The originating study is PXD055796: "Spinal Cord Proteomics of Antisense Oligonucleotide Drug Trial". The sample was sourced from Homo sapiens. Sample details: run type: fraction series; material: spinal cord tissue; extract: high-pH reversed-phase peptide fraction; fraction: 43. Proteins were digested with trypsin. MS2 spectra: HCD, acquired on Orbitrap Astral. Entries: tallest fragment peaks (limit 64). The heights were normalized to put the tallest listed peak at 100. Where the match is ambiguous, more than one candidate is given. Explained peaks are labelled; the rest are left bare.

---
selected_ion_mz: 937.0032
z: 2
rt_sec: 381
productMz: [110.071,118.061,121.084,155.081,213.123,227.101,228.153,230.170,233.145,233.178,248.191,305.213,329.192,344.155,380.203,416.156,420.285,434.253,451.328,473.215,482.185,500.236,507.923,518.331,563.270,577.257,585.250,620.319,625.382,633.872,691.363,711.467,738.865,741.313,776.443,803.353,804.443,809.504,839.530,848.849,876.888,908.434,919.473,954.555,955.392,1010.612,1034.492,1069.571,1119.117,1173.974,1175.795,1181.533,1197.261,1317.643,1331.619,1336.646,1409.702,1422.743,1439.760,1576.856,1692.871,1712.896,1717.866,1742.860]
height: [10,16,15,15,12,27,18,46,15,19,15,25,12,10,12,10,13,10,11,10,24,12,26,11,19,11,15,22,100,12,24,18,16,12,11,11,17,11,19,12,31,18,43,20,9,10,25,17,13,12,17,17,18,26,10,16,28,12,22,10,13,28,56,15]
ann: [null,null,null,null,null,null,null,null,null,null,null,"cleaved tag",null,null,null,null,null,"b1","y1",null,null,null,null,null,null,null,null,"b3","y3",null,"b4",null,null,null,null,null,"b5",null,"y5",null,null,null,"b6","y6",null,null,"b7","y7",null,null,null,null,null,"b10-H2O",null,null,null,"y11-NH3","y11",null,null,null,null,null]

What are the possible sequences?
#1 (+304.21)-EADAIDDTLSSK(+304.21): 99%

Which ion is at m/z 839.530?
The peak at m/z 839.530 is the ion y5, which here means the last 5 residues (TLSSK), charge 1+.

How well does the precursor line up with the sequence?
That is an error of -2.9 ppm, since the calculated m/z is 937.0059.